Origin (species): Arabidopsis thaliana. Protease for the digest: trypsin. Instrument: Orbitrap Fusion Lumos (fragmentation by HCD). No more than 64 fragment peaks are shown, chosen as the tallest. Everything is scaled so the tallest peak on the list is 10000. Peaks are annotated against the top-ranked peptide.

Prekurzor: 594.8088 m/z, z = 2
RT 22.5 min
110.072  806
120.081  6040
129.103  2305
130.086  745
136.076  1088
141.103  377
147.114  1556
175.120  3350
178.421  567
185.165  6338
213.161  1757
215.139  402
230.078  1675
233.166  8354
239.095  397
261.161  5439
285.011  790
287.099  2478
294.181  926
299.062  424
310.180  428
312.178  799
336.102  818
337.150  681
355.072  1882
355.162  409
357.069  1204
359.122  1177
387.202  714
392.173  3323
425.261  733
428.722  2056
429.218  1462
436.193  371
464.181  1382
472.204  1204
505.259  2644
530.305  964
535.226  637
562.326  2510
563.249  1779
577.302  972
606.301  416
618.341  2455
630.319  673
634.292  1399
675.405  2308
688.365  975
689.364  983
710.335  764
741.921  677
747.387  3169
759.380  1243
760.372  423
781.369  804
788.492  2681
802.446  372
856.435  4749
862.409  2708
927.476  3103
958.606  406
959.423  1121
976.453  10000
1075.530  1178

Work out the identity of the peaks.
{"y8+": 976.453, "a2+": 185.165, "y1+": 175.120, "y3+": 392.173, "y6+": 747.387, "y7+": 862.409, "y4+": 505.259, "y5+": 618.341, "b2+": 213.161, "int NDEL": 472.204, "y9+": 1075.530, "int NDE": 359.122, "y8-NH3+": 959.423, "b3-NH3+": 310.180}

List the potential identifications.
LVNDELIGC[Carbamidomethyl]R (confident, 99%)

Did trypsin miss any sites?
Count: 0.

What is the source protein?
Sister chromatid cohesion protein PDS5 homolog A (PDS5A, B6EUB3), residues 1362 to 1371; it is shared, with other genes numbering 4.

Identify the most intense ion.
That peak, m/z 976.453, is y8+: the last 8 residues (NDELIGCR), charge 1+.